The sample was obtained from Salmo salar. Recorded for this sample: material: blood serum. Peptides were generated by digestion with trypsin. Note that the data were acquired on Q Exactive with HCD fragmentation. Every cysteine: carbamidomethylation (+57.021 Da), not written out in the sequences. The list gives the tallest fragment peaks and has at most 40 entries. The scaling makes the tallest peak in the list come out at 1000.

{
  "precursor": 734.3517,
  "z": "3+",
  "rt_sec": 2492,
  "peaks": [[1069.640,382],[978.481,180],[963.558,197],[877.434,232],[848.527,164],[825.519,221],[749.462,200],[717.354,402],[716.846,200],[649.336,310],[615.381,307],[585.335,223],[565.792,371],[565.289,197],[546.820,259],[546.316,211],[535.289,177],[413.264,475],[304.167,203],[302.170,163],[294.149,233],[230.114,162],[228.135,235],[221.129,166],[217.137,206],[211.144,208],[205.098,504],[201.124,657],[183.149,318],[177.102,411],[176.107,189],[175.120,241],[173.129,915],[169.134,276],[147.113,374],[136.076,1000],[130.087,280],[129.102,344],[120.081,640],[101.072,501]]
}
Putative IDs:
1. GFVQTIQDNGYTDINGALM[+15.9949]K 0.90
Molecular formula: C95H149N25O33S | Monoisotopic mass: 2200.0470 Da | Precursor mass error: -6.2 ppm | Matched intensity: 43% | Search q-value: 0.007 | Protein match: Inter-alpha-trypsin inhibitor heavy chain H3 (LOC106565822, A0A1S3LD30) | Residues: 359-378 | Protein's organism: Salmo salar | Observed mass: 2200.033 Da
Explained peaks: 101.072 is imm(Q), 120.081 is imm(F), 129.102 is y1-H2O, 130.087 is y1-NH3, 136.076 is imm(Y), 147.113 is y1, 177.102 is a2, 205.098 is b2, 294.149 is y2, 304.167 is b3, 535.289 is y5, 585.335 is y6-CH4SO, 649.336 is y6, 877.434 is y8, 978.481 is y9